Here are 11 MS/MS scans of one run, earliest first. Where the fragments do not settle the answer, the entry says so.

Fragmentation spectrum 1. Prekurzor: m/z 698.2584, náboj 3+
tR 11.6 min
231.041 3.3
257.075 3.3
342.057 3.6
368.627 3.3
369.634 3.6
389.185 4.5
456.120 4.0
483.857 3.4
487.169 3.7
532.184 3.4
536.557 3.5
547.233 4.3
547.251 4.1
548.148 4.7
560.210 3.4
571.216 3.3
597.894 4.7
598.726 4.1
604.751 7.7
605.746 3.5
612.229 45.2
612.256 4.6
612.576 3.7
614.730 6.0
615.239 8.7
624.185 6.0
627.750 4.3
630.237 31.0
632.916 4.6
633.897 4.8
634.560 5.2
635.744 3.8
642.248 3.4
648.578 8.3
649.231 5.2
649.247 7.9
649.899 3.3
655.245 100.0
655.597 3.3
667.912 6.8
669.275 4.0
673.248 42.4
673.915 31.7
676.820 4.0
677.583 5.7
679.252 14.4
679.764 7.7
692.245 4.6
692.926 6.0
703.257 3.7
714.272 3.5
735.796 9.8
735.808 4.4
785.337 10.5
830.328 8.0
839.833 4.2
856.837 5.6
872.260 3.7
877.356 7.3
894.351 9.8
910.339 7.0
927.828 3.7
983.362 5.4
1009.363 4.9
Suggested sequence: TCERCNCHGHSETCEPETG
Confidence: 0.90
Close rivals: none
Elemental formula: C78H121N27O33S4
Theoretical neutral mass: 2091.7503 Da
Explained intensity: 7%
Order not fixed by the main ion series: T1-C7, H8-H10, T13-T18
Interpreted peaks: 571.22: b10²⁺, 614.73: b11²⁺, 642.25: y12²⁺, 679.25: b12²⁺, 692.25: precursor-H2O³⁺, 1009.36: b18²⁺

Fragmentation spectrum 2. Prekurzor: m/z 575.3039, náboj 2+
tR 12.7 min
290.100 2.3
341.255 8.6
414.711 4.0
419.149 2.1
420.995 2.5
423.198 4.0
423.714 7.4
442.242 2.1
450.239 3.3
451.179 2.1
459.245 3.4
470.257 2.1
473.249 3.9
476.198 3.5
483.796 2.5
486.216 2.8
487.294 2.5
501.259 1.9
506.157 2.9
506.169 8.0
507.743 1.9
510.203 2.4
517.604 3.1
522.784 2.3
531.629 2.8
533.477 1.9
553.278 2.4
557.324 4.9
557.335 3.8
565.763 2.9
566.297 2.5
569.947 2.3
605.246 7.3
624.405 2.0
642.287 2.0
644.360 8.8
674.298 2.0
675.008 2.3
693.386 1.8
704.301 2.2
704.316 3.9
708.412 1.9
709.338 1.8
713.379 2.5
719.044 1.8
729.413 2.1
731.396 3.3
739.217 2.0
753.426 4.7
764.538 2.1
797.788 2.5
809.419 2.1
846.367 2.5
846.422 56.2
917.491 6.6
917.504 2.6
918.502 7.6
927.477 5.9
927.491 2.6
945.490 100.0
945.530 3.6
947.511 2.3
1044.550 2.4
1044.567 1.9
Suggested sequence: KLVSESSDVVS
Confidence: 0.90
Close rivals: none
Elemental formula: C48H84N12O20
Theoretical neutral mass: 1148.5925 Da
Explained intensity: 65%
Order not fixed by the main ion series: K1-V3, S4-E5
Interpreted peaks: 290.10: internal SSD, 341.26: b3, 414.71: b8-H2O²⁺, 423.71: b8²⁺, 473.25: b9²⁺, 522.78: b10²⁺, 557.32: b5, 566.30: precursor-H2O²⁺, 644.36: b6, 704.32: y7-H2O, 713.38: b7-H2O, 731.40: b7, 846.42: b8, 917.49: a9, 918.50: a9 iso1, 927.48: b9-H2O, 945.49: b9, 1044.55: b10

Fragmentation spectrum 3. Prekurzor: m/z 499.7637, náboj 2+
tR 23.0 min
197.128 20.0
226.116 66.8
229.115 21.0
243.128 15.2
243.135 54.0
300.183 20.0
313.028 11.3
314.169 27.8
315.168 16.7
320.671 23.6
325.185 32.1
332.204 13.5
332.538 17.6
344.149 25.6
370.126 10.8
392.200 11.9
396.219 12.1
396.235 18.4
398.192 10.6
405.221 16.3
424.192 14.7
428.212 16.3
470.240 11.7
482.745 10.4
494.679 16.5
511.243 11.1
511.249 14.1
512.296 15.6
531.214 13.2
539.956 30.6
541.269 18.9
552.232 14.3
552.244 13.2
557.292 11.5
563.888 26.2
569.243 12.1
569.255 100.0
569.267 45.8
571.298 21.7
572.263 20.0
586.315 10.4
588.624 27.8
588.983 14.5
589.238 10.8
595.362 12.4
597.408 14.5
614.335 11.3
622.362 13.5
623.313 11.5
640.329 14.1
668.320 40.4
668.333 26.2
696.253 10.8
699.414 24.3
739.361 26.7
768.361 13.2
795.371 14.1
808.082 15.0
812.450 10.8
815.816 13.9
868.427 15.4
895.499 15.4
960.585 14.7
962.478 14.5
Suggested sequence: no confident match

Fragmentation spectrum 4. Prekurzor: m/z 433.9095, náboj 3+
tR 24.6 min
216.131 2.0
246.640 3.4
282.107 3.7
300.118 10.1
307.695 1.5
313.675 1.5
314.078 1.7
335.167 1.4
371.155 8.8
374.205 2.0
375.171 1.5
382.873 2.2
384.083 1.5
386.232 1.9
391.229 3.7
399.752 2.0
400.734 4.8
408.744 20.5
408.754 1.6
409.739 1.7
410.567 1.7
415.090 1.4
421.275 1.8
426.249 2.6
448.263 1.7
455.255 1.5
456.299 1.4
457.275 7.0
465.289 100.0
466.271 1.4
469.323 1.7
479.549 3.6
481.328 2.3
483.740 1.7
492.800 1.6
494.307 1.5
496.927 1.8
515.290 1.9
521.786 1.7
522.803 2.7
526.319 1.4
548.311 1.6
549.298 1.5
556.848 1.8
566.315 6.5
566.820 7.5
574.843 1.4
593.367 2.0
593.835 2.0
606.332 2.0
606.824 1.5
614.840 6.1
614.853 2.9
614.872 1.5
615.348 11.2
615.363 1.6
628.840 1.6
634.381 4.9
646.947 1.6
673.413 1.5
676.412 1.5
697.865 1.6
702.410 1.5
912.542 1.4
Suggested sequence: APSDPRLRQFL
Confidence: 0.95
Close rivals: none
Elemental formula: C58H94N18O16
Theoretical neutral mass: 1298.7095 Da
Explained intensity: 52%
Order not fixed by the main ion series: P5-R6, L7-L11
Interpreted peaks: 282.11: internal PSD-H2O, 300.12: internal PSD, 371.16: b4, 465.29: y7²⁺, 522.80: y8²⁺, 566.32: y9²⁺, 566.82: y9²⁺ iso1, 606.33: y10-NH3²⁺, 614.84: y10²⁺, 676.41: y5, 912.54: y7-NH3

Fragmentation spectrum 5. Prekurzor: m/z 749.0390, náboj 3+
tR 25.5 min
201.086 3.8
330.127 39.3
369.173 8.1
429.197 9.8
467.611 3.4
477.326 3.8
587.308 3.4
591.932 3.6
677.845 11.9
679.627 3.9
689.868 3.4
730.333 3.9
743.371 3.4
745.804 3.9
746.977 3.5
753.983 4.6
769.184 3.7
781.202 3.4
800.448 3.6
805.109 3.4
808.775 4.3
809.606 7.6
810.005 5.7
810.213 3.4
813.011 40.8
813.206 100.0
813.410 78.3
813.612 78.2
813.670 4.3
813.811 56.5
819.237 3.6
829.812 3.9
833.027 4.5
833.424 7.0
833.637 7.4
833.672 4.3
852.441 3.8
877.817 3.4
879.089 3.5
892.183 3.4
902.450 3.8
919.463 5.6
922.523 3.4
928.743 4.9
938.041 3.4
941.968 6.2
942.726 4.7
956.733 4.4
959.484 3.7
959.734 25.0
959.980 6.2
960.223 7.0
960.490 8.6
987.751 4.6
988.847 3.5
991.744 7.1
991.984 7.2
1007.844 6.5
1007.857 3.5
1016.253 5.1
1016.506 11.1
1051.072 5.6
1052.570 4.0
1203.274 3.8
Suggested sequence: unidentified

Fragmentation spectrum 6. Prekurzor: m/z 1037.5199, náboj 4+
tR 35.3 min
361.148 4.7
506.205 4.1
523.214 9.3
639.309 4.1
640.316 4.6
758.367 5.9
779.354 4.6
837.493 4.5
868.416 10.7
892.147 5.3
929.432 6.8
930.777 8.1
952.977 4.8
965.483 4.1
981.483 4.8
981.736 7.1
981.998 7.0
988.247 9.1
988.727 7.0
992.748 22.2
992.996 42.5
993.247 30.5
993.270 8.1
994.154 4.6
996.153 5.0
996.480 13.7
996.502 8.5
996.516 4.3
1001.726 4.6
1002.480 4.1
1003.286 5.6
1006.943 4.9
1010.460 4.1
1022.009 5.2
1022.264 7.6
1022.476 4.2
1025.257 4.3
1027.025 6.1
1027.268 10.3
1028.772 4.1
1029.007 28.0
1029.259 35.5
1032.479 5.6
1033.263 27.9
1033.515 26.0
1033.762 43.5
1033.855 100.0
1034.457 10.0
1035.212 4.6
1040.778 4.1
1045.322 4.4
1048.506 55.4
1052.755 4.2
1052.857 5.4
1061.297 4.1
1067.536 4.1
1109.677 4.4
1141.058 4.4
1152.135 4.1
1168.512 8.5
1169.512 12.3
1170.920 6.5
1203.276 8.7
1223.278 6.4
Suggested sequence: unidentified

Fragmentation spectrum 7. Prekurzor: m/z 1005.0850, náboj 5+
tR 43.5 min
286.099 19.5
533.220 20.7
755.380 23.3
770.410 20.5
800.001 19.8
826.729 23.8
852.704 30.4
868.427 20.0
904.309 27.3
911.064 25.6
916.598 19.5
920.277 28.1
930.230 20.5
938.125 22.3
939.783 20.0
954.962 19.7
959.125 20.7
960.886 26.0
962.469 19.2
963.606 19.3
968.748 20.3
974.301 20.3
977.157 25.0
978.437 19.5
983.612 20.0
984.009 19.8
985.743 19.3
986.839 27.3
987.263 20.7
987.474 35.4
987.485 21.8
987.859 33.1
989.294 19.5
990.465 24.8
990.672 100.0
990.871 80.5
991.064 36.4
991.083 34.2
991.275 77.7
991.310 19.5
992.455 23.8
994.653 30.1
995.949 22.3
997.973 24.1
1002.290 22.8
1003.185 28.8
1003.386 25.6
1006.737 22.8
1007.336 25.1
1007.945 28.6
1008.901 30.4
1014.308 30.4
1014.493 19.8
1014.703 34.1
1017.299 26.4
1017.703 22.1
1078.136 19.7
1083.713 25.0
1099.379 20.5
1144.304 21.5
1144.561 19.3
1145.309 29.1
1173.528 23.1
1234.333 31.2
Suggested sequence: no confident match

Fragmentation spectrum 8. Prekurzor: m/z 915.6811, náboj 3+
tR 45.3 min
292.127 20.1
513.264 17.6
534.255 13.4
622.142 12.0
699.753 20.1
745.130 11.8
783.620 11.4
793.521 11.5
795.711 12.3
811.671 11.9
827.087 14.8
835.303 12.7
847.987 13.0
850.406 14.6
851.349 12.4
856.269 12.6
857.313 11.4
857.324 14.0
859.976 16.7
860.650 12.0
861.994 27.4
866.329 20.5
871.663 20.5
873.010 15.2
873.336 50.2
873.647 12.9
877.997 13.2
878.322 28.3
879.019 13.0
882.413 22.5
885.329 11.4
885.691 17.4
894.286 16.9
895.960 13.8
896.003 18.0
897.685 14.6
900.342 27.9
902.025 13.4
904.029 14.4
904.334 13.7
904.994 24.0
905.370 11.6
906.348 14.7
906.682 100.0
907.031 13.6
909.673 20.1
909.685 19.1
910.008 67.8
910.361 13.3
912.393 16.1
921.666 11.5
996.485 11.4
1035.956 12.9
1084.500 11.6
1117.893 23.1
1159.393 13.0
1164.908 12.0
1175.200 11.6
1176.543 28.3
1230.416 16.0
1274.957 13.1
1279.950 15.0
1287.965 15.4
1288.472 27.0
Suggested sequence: unknown

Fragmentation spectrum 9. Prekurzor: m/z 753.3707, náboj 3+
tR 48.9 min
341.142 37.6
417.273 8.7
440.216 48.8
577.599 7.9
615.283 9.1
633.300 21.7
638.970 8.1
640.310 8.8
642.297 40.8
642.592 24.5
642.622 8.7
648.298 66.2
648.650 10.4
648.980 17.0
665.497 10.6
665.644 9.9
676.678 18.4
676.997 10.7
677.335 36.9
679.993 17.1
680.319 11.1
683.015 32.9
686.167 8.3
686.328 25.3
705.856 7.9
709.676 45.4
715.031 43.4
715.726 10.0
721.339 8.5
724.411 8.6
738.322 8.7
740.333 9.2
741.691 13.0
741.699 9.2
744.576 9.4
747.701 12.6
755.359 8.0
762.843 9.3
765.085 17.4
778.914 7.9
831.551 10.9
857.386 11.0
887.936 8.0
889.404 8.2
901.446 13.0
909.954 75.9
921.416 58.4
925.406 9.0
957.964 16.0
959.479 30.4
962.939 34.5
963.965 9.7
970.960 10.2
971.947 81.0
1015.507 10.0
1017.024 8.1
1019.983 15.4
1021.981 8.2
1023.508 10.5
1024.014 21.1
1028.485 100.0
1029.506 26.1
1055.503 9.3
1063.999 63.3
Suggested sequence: none found

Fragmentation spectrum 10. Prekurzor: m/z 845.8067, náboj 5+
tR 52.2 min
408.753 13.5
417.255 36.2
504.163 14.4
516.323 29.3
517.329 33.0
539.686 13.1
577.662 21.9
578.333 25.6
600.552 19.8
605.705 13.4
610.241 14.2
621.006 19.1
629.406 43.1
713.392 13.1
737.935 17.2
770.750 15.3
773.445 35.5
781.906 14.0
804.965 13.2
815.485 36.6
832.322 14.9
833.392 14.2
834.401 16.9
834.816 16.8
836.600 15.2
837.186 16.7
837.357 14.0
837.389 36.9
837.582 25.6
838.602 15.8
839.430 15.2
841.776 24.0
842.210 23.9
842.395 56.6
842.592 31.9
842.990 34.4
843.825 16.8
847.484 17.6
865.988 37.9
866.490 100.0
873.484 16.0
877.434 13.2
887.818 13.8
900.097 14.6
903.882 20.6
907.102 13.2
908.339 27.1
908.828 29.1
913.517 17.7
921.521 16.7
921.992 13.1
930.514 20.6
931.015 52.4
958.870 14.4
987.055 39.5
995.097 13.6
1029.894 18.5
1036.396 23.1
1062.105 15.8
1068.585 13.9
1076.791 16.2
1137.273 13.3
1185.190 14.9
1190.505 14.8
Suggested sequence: not identified

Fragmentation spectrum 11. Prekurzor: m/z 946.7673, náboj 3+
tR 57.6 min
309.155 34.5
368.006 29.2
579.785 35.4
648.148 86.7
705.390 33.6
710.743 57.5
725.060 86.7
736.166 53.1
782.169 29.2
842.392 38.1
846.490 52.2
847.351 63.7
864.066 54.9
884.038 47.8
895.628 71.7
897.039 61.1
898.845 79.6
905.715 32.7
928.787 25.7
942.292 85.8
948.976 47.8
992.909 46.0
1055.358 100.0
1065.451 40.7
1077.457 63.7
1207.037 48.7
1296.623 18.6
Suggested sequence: no confident match

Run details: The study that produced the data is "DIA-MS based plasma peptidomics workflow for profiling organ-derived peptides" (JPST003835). The sample was sourced from Mus musculus. The sample: material: pancreas; extract: endogenous peptide extract. Which protease was used? None; the peptides were measured undigested. MS used: timsTOF HT.